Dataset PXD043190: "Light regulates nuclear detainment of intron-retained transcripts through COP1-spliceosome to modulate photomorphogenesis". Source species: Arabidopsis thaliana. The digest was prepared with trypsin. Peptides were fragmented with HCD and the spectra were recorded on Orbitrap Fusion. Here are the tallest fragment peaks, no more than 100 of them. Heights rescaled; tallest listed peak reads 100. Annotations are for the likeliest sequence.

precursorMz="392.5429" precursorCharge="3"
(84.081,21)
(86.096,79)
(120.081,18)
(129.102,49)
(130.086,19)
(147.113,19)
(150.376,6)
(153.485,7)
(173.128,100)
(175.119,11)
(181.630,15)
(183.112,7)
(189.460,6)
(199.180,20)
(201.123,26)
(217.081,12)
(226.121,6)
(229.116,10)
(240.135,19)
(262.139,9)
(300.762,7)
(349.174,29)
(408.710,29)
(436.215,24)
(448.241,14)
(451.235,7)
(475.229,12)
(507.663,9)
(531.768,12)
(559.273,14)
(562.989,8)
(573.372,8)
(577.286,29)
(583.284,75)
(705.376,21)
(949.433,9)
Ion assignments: 84.081 is imm. K-NH3; 86.096 is imm. L/I; 129.102 is y1-H2O+; 130.086 is y1-NH3+; 147.113 is y1+; 199.180 is a2+; 201.123 is internal LD-CO; 229.116 is internal LD; 262.139 is y2+; 349.174 is y3+; 408.710 is y7-H2O++; 448.241 is y4+; 475.229 is y8++; 531.768 is y9++; 559.273 is y5-H2O+; 577.286 is y5+; 705.376 is y6+; 949.433 is y8+
Sequence: LLDEKEVSDK - very strong, 99%
Mods: none; Chemical formula: C50H86N12O20; Theoretical neutral mass: 1174.6081 Da; Mass error: -1.1 ppm; Explained intensity: 55%; Order not fixed by the main ion series: D3-E4